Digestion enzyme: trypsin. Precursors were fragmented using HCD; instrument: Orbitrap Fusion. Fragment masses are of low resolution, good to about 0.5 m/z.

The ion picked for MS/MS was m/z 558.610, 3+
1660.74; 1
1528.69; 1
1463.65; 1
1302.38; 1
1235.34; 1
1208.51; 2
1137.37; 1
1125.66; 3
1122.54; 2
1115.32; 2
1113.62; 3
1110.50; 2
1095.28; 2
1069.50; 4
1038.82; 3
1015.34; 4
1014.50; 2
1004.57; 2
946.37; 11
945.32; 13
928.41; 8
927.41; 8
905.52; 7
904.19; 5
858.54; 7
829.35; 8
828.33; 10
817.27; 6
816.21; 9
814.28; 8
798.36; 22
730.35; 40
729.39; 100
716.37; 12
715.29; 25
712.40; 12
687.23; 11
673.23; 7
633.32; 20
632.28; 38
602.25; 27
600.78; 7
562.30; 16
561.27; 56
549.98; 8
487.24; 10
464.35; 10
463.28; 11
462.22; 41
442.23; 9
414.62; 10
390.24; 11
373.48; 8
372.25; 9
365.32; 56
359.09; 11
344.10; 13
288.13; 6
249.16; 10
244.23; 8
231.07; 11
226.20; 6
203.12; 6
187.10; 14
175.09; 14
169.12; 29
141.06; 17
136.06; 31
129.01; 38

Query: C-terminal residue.
Arginine, written R.

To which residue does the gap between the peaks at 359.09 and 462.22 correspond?
The step is 103.13; cysteine (C) has residue mass 103.01 and matches it.

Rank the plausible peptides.
ASDKDDIAEPAVCALR
How sure: very high, 99%
Alternatives: none found

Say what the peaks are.
175.09 y1; 288.13 y2; 359.09 y3; 462.22 y4; 561.27 y5; 632.28 y6; 729.39 y7; 365.32 y7 2+; 858.54 y8; 816.21 b8; 945.32 b9; 1113.62 b11; 712.40 y7-NH3; 141.06 b2-H2O; 798.36 b8-H2O; 927.41 b9-H2O; 463.28 y4 13C; 562.30 y5 13C; 633.32 y6 13C; 730.35 y7 13C

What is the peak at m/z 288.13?
m/z 288.13 is assigned as y2, that is, the last 2 residues (LR), charge 1+.

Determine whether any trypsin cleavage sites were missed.
Missed sites: 1, after K4.